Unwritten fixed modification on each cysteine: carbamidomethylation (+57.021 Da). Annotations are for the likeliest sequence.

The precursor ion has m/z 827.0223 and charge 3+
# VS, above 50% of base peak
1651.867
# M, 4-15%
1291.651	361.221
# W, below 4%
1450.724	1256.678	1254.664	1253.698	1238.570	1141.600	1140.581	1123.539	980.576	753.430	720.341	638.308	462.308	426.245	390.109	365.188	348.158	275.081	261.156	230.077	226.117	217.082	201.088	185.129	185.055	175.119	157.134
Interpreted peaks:
230.077 → b2
261.156 → y2
390.109 → b3
753.430 → y6
1140.581 → y9
Likeliest peptide: DNCNDDESEFLCLNHLIENK
How sure: 90%
PTMs: only the fixed ones | Chemical formula: C101H155N29O40S2 | Precursor error: +0.9 ppm | Share of listed intensity explained: 6% | Bond coverage: 5 of 19 | From protein: Uncharacterized protein (g.14322, A0A1B6EY59) | Measured neutral mass: 2478.045 Da

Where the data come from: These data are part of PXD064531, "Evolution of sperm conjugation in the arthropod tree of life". Recorded for this sample: organism: Cuerna striata; material: spermatostyles (pooled from several males); extract: SDS-PAGE gel slice, in-gel tryptic digest; fraction: gel slice 3. The proteins were cleaved with trypsin. The spectra were recorded on Orbitrap Fusion Lumos.